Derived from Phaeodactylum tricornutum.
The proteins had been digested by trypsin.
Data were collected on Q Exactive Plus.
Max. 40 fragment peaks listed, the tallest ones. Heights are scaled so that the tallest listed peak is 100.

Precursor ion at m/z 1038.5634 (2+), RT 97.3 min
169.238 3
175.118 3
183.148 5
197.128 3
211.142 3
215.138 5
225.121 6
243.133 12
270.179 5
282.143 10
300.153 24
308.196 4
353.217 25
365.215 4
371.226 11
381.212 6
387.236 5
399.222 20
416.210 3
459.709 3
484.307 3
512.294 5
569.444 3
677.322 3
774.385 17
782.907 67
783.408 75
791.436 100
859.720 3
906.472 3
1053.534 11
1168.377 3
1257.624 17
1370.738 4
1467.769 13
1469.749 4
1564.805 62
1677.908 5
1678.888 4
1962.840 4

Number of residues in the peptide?
Length: 19 residues.

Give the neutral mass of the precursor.
The neutral mass is 2075.112 Da, from (m/z − 1.00728) × 2.

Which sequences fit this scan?
EIGVLPPIGFFDPLGFTTR (prob. 99%)

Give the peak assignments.
* 175.118 = y1
* 791.436 = y7
* 906.472 = y8
* 1053.534 = y9
* 1257.624 = y11
* 1467.769 = y13
* 1564.805 = y14
* 782.907 = y14^2+
* 1677.908 = y15
* 243.133 = b2
* 300.153 = b3
* 399.222 = b4
* 774.385 = y14-NH3^2+
* 225.121 = b2-H2O
* 282.143 = b3-H2O
* 381.212 = b4-H2O
* 215.138 = a2
* 371.226 = a4
* 183.148 = int. LP-CO
* 211.142 = int. LP
* 270.179 = int. IGV
* 308.196 = int. LPP
* 365.215 = int. PPIG
* 677.322 = int. PIGFFD
* 783.408 = y14^2+ isotope

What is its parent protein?
Protein fucoxanthin chlorophyll a/c protein (Lhcf17, B7GC99), residues 39 to 57.